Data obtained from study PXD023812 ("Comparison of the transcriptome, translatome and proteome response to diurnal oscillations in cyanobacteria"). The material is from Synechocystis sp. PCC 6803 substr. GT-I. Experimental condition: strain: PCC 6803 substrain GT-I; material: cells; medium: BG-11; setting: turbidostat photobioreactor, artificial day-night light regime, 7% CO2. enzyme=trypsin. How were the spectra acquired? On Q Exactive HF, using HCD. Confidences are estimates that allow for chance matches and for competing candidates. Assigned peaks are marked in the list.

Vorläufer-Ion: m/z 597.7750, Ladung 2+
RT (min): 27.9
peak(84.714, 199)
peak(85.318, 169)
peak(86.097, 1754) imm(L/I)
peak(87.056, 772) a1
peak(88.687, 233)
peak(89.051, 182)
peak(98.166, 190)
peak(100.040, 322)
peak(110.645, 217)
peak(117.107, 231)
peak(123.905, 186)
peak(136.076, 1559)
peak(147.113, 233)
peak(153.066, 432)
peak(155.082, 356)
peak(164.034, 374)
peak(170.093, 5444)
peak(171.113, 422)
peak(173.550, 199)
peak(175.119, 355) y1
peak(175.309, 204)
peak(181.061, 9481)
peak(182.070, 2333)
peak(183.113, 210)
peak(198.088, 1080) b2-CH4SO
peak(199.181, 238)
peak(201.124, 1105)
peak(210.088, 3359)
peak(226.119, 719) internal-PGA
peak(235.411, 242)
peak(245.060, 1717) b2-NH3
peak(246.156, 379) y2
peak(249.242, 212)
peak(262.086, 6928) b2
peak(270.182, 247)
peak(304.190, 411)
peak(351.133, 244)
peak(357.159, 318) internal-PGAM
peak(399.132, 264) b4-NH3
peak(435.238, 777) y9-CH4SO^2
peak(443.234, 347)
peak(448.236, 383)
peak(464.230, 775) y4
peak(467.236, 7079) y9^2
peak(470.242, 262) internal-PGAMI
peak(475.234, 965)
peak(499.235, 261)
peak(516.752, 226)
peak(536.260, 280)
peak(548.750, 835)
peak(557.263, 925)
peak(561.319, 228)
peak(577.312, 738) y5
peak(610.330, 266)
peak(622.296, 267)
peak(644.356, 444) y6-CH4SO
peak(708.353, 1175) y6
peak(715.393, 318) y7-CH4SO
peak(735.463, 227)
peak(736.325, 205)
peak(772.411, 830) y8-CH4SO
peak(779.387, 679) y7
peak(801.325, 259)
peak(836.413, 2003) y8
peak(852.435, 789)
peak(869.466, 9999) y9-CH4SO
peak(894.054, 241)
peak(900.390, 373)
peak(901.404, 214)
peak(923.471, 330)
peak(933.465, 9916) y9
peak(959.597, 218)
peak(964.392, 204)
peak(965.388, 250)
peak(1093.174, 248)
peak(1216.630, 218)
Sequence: NM[+15.9949]PGAMIAM[+15.9949]AR (0.70) / NM[+15.9949]PGAM[+15.9949]IAMAR (0.30)
These differ only in where the modification sits.
Protein match: Dihydroxy-acid dehydratase (ilvD, P74689)
Species: Synechocystis sp.
Observed mass: 1193.535 Da